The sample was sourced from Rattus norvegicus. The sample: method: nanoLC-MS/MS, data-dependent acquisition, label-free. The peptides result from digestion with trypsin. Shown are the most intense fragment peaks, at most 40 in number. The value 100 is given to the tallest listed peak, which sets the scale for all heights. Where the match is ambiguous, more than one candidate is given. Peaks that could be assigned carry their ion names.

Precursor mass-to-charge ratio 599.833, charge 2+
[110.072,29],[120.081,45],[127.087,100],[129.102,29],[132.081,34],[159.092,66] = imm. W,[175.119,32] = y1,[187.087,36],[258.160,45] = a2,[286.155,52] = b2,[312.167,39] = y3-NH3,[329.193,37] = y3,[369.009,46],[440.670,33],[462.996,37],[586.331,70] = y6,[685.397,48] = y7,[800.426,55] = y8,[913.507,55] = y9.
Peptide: VWLDVGSIPGR (99%)
Theoretical neutral mass: 1197.6506 Da
Taxon: Rattus norvegicus
Observed mass: 1197.651 Da
Order not fixed by the main ion series: V1-W2, G6-I8, P9-G10